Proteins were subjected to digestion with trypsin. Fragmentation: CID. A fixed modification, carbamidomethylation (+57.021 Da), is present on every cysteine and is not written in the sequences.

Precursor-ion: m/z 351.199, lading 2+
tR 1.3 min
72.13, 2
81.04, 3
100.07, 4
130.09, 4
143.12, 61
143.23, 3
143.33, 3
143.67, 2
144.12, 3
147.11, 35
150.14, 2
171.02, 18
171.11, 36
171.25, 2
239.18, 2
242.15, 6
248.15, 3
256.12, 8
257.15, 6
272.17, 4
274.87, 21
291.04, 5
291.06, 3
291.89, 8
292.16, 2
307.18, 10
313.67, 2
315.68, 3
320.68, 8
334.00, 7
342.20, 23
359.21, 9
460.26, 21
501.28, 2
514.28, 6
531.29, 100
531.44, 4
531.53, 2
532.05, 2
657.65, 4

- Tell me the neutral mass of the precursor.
  From (m/z − 1.00728) × 2 we get 700.383 Da.

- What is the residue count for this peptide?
  Peptide length = 7 residues.

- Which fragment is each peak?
  a2 = 143.12, b2 = 171.11, b3 = 242.15, y5-H2O^2+ = 257.15, y2 = 272.17, y6^2+ = 315.68, parent-H2O^2+ = 342.20, y3 = 359.21, y4 = 460.26, y5 = 531.29

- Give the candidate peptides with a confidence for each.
  AVATSPR (strong)